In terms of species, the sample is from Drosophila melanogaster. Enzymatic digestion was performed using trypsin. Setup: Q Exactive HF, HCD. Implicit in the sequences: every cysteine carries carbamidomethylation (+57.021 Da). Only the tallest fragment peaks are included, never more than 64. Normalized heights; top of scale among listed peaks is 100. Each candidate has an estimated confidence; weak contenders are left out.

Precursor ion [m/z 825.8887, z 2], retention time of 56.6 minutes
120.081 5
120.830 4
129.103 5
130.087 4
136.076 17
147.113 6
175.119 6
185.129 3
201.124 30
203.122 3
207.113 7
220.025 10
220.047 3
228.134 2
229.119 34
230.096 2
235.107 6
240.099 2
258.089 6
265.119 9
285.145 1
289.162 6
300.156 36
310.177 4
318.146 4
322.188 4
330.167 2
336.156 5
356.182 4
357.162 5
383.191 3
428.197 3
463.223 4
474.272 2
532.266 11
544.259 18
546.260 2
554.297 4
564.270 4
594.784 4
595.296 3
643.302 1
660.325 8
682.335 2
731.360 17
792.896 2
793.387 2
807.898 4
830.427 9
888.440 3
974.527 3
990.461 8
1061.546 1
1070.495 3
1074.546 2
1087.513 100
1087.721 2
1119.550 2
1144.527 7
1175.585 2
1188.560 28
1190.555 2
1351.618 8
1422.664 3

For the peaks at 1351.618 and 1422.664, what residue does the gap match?
The interval measures 71.046 and matches alanine (A), residue mass 71.037.

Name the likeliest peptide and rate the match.
DLAYTPCVAQGWGGR 99%

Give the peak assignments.
136.076 -> Y immonium | 175.119 -> y1 | 185.129 -> int. LA | 201.124 -> a2 | 207.113 -> int. AY-CO | 229.119 -> b2 | 230.096 -> int. PC-CO | 235.107 -> int. AY | 258.089 -> int. PC | 265.119 -> int. YT | 289.162 -> y3 | 300.156 -> b3 | 318.146 -> int. AYT-H2O | 336.156 -> int. AYT | 357.162 -> int. PCV | 428.197 -> int. PCVA | 463.223 -> b4 | 532.266 -> y5 | 544.259 -> y10++ | 546.260 -> b5-H2O | 564.270 -> b5 | 594.784 -> y11++ | 660.325 -> y6 | 731.360 -> y7 | 830.427 -> y8 | 990.461 -> y9 | 1070.495 -> y10-NH3 | 1087.513 -> y10 | 1188.560 -> y11 | 1351.618 -> y12 | 1422.664 -> y13

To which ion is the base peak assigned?
Assignment for m/z 1087.513: y10, i.e. the last 10 residues (PCVAQGWGGR), charge 1+.

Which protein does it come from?
Uncharacterized protein, isoform L (Dmel\CG1674, H9XVM9), residues 552 to 566; it is shared, with other genes numbering 2.

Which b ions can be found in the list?
b2, b3, b4 and b5.

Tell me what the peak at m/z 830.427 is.
Peak m/z 830.427 -> y8: the last 8 residues (VAQGWGGR), charge 1+.